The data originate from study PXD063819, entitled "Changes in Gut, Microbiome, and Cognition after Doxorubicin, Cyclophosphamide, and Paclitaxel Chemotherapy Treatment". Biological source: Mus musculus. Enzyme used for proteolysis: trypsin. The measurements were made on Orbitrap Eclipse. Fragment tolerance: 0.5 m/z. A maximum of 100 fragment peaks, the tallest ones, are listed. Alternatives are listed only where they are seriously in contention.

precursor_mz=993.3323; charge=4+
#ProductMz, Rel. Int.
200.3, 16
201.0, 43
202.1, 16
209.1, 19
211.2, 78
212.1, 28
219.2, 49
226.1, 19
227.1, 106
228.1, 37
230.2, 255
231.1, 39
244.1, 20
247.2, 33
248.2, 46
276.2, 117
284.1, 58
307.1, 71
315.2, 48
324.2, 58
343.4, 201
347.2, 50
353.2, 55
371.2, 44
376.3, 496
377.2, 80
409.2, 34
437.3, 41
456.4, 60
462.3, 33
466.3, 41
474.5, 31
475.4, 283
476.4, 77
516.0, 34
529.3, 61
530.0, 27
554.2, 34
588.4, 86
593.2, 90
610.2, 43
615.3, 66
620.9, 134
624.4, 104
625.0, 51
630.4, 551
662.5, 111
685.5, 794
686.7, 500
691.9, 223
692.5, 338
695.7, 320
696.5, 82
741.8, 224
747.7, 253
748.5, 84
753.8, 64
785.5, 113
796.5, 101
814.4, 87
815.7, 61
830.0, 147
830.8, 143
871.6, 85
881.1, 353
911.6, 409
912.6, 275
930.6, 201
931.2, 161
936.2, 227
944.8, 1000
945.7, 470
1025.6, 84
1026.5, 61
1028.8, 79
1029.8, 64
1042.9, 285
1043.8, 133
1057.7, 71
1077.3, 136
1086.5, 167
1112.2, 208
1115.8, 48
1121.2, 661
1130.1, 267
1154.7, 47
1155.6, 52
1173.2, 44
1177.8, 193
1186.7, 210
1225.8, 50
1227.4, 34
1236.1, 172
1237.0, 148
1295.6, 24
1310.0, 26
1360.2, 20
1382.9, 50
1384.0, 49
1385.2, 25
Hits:
#1 [TMT6plex]-IK[TMT6plex]K[TMT6plex]PLDFETQPVSSIVFQAENPEPLVK[TMT6plex] (confidence 99%)
Modified residues: a TMT 6/10/11-plex tag on the N-terminus, a TMT 6/10/11-plex tag on K2, a TMT 6/10/11-plex tag on K3 and a TMT 6/10/11-plex tag on K27; Mass error: -0.0 ppm; Bonds covered: 16 of 26; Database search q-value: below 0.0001; Species: Mus musculus; Precursor neutral mass: 3969.300 Da; Residues whose order the peaks leave open: I1-K3, P4-D6, F7-E8, T9-Q10, P11-V12, F17-Q18, A19-E20, P22-E23
Peak annotations: 315.2 a1, 343.4 b1 or y4^2, 376.3 y1, 377.2 y1 M+1, 456.4 y6^2, 475.4 y2, 476.4 y2 M+1, 588.4 y3, 685.5 y4, 796.5 y5-H2O, 830.0 b8^2, 911.6 y6, 912.6 y6 M+1, 944.8 b10^2, 1025.6 y7, 1026.5 y7 M+1, 1042.9 b12^2, 1057.7 b3, 1077.3 b13-H2O^2, 1086.5 b13^2, 1130.1 b14^2, 1186.7 b15^2, 1225.8 y9, 1236.1 b16^2, 1382.9 b6, 1384.0 b6 M+1